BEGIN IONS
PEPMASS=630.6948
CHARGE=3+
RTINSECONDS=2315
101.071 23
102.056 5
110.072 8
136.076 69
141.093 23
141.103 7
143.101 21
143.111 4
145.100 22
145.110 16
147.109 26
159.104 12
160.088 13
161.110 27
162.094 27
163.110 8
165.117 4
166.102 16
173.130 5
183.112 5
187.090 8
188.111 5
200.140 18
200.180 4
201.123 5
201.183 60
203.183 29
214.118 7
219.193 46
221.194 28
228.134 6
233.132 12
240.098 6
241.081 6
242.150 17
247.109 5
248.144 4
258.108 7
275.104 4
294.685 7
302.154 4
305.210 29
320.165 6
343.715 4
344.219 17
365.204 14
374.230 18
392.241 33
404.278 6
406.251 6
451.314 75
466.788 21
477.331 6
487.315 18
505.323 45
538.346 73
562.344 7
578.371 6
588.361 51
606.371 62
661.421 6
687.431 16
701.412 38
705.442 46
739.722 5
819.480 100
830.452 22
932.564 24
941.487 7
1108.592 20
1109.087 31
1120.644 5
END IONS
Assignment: [iTRAQ8plex]-SLTVNLQEYSK[iTRAQ8plex], confident, 99%
Precursor mass error: -5.0 ppm; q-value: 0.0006; Organism: Trichinella pseudospiralis; Measured neutral mass: 1889.063 Da; Order taken from the database: none
Fragment ions: 101.071 is immonium Q; 102.056 is immonium E; 136.076 is immonium Y; 183.112 is internal-TV-H2O; 201.123 is internal-TV; 214.118 is internal-VN; 228.134 is internal-NL; 240.098 is internal-QE-H2O; 242.150 is internal-LQ; 258.108 is internal-QE; 305.210 is whole tag; 392.241 is b1; 451.314 is y1; 477.331 is a2; 487.315 is b2-H2O; 505.323 is b2; 538.346 is y2; 578.371 is a3; 588.361 is b3-H2O; 606.371 is b3; 687.431 is b4-H2O; 701.412 is y3; 705.442 is b4; 819.480 is b5; 830.452 is y4; 932.564 is b6; 941.487 is y5-NH3

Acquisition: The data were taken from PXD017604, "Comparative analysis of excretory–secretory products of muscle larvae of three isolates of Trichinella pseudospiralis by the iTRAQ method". Species sampled: Trichinella pseudospiralis. Sample details: material: excretory-secretory products of muscle larvae; time: muscle larva stage; isolates mixed: USA, Australia, Russia (2 channels each). The sample was digested using trypsin. Measurements were performed with Q Exactive as the instrument.